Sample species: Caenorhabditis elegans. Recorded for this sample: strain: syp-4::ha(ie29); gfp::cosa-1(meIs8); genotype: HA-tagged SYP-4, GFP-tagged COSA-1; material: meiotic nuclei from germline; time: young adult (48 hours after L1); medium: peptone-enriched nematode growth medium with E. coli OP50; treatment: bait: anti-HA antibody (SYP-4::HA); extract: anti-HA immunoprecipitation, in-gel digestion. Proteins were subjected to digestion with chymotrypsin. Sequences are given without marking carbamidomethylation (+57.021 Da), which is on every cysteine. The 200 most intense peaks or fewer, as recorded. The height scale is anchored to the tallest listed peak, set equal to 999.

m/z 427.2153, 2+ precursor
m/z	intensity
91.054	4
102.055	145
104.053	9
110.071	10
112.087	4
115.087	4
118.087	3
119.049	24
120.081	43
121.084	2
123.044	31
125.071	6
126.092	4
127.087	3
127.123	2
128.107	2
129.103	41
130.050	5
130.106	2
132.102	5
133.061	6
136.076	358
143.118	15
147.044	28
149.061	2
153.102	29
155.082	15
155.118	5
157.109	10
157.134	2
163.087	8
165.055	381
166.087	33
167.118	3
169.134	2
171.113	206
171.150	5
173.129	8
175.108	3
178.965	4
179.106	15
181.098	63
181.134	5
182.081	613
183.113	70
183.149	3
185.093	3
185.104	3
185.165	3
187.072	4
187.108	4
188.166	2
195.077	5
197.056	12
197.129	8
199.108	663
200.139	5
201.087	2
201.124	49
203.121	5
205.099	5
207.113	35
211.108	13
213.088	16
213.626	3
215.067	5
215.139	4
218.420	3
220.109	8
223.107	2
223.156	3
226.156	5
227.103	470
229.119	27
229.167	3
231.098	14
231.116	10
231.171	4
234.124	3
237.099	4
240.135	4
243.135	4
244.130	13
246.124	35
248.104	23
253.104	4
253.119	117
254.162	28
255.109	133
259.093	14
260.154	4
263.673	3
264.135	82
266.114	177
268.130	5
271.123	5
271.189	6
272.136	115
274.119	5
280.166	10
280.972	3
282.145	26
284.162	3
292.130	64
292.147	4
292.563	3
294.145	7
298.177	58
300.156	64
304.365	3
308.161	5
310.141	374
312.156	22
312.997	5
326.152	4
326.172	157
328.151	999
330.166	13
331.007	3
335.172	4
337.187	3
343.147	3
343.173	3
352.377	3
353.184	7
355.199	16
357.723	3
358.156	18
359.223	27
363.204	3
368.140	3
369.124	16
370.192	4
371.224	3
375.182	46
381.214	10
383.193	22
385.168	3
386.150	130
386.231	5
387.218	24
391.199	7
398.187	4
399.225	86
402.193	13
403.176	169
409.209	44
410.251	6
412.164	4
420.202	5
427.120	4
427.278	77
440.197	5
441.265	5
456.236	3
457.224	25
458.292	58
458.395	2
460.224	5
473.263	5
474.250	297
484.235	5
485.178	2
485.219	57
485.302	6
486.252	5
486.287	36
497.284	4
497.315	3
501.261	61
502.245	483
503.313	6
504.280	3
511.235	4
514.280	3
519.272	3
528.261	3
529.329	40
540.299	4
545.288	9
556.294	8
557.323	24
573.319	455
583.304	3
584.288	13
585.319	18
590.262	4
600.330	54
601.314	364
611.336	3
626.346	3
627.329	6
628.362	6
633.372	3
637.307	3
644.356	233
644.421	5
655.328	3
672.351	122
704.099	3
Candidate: DRMVVAY
Confidence: 0.99
Formula: C37H60N10O11S
Precursor mass error: -0.4 ppm
Matched intensity: 40%
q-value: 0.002
Protein match: Probable holocytochrome-c-type synthase (cchl-1, P53703)
Protein positions: 248-254
Protein's organism: Caenorhabditis elegans
Measured neutral mass: 852.416 Da
Order taken from the database: D1-R2
Peak labels: 104.053 M immonium, 112.087 R-NH3 immonium, 136.076 Y immonium, 182.081 y1, 253.119 y2, 255.109 b2-NH3, 272.136 b2, 375.182 a3, 385.168 b3-H2O, 386.150 b3-NH3, 387.218 int RMV, 403.176 b3, 474.250 a4, 484.235 b4-H2O, 485.219 b4-NH3, 486.287 int RMVV, 502.245 b4, 573.319 a5, 583.304 b5-H2O, 584.288 b5-NH3, 601.314 b5, 644.356 a6, 655.328 b6-NH3, 672.351 b6